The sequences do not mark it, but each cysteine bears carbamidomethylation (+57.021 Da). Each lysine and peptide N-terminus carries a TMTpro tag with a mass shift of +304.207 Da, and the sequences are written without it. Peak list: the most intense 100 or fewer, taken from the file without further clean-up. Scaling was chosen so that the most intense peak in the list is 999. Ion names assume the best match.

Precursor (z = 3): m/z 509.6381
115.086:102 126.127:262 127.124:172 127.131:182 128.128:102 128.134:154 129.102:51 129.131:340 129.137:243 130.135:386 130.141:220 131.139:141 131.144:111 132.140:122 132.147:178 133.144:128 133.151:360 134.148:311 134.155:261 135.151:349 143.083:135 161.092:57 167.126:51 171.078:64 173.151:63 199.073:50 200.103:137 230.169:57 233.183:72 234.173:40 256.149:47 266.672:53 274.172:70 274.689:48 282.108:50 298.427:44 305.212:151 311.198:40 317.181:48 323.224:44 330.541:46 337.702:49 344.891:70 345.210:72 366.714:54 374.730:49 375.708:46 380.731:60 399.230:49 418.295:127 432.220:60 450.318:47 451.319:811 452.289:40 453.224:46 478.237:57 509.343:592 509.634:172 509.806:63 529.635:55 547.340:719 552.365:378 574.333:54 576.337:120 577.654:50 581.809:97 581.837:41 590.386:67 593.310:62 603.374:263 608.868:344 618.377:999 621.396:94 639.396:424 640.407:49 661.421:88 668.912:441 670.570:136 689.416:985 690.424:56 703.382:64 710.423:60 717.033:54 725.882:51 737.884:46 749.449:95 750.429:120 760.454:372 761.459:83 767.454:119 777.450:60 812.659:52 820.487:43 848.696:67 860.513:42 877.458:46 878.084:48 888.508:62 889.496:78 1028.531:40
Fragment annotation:
  451.319 y1 +K
  552.365 y2 +T
  639.396 y3 +S
  767.454 y4 +Q
  418.295 b1 +L
  547.340 b2 +E
  618.377 b3 +A
  689.416 b4 +A
  760.454 b5 +A
  888.508 b6 +Q
  621.396 y3-H2O
  311.198 y3-H2O²⁺
  749.449 y4-H2O
  750.429 y4-NH3
  820.487 y5-H2O
  590.386 a3
  661.421 a4
  860.513 a6
  509.634 precursor³⁺
  115.086 int AA-CO
  143.083 int AA
  200.103 int AQ
  305.212 whole tag
  126.127 tag reporter
  127.124 tag reporter
  127.131 tag reporter
  128.128 tag reporter
  128.134 tag reporter
  129.131 tag reporter
  129.137 tag reporter
  130.135 tag reporter
  130.141 tag reporter
  131.139 tag reporter
  131.144 tag reporter
  132.140 tag reporter
  132.147 tag reporter
  133.144 tag reporter
  133.151 tag reporter
  134.148 tag reporter
  134.155 tag reporter
  135.151 tag reporter
  690.424 b4 iso1
  761.459 b5 iso1
Best match: LEAAAQSTK
How sure: confident, 99%
PTMs: only the fixed ones
Error: -2.4 ppm
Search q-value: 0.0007
From protein: Plectin (PLEC, Q15149)
Position in protein: 4601-4609
Organism: Homo sapiens
Residues whose order the peaks leave open: none

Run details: The sample under study is from Homo sapiens. Recorded for this sample: run type: fraction series; material: spinal cord tissue; extract: high-pH reversed-phase peptide fraction; fraction: 87. Proteolysis: trypsin. MS2 spectra: HCD, acquired on Orbitrap Astral.